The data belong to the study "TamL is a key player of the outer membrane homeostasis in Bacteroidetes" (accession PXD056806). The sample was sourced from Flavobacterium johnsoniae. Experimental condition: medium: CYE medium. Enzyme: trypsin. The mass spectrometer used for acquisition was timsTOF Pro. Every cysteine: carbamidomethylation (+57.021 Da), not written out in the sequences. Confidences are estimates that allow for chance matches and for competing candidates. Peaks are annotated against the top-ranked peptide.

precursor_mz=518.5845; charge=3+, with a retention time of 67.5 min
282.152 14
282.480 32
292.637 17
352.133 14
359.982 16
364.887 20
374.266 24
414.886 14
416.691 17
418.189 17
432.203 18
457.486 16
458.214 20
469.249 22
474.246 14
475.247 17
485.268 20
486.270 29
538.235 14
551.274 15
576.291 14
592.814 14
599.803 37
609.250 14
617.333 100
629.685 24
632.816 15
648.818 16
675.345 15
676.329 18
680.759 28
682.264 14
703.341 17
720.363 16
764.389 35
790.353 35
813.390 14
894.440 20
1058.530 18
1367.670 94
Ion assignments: 432.203 [internal HFF], 485.268 [y4-NH3], 617.333 [y5], 648.818 [y10 2+], 675.345 [y11-H2O 2+], 764.389 [y6], 790.353 [b7], 894.440 [y7-NH3], 1058.530 [y8], 1367.670 [y11]
Plausible peptides:
1. DAATHFFFDQINK - 0.90
Formula: C72H100N18O21
Calculated monoisotopic mass: 1552.7310 Da
Matched intensity: 40%
Cleavages seen: 5 of 12
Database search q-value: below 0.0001
Neutral mass: 1552.732 Da